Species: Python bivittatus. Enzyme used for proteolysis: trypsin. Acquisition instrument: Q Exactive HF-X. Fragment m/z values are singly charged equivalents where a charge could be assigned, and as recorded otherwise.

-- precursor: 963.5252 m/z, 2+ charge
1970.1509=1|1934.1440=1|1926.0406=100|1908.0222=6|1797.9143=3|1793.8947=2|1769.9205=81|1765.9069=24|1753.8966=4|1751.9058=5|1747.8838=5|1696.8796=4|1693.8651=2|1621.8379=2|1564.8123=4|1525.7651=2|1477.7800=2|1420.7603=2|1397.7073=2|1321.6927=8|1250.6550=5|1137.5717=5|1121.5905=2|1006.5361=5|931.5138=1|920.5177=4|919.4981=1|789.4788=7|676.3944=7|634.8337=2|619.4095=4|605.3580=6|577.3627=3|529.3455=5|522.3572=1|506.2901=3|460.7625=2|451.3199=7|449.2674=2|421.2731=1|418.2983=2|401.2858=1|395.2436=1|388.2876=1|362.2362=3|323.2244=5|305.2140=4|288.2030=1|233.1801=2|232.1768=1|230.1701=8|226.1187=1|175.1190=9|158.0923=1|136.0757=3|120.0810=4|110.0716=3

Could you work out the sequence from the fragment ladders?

Since the precursor at m/z 963.5252 has charge 2+, its neutral mass is 1925.036 Da.

y ladder, starting at 19.018 for water plus a proton, read from the C-terminus:
y1 175.1190: +156.1012 = R
y2 288.2030: +113.0840 = L/I
y3 401.2858: +113.0828 = L/I
y4 529.3455: +128.0597 = Q
y 919.4981: +390.1526 = a gap, not read here
y 1006.5361: +87.0380 = S
y 1137.5717: +131.0356 = M
y 1250.6550: +113.0833 = L/I
y 1321.6927: +71.0377 = A
y 1420.7603: +99.0676 = V
y 1477.7800: +57.0197 = G
y 1564.8123: +87.0323 = S
Gap from the last y ion to MH+: 361.23 = G with the terminal +304.21

b ladder as read from the N-terminus, with a proton (1.007) as the base:
b1 362.2362: +361.2289 = G with the terminal +304.21
b2 449.2674: +87.0312 = S
b3 506.2901: +57.0227 = G
b4 605.3580: +99.0679 = V
b5 676.3944: +71.0364 = A
b6 789.4788: +113.0844 = L/I
b7 920.5177: +131.0389 = M
b9 1121.5905: +201.0728 = a gap (could be N + S, in either order)
b11 1397.7073: +276.1168 = a gap (could be E + F, in either order)
b12 1525.7651: +128.0578 = Q
Whole peptide (MH+, less water) minus the last b ion: 382.27 = a gap, not read here

Joining the ladders at b 1121.5905 and y 919.4981: 114.04 = N

These steps get as far as (tmtpro)-GSGVALMSN{276.1168}QLLR, leaving the gaps open. L is written for L/I.

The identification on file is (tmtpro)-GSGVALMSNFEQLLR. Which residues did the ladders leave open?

276.1168 = FE (calculated 276.111)
Total: 1925.037 Da calculated, 1925.036 Da from the precursor.

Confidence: 99%
Annotated peaks: [(120.08, "immonium F"), (158.09, "y(1)-NH3"), (175.12, "y(1)"), (288.20, "y(2)"), (305.21, "whole tag"), (362.24, "b(1)"), (401.29, "y(3)"), (421.27, "a(2)"), (449.27, "b(2)"), (506.29, "b(3)"), (529.35, "y(4)"), (577.36, "a(4)"), (605.36, "b(4)"), (676.39, "b(5)"), (789.48, "b(6)"), (919.50, "y(7)"), (920.52, "b(7)"), (1006.54, "y(8)"), (1121.59, "b(9)"), (1137.57, "y(9)"), (1250.66, "y(10)"), (1321.69, "y(11)"), (1397.71, "b(11)"), (1420.76, "y(12)"), (1477.78, "y(13)"), (1525.77, "b(12)"), (1564.81, "y(14)"), (1926.04, "precursor")]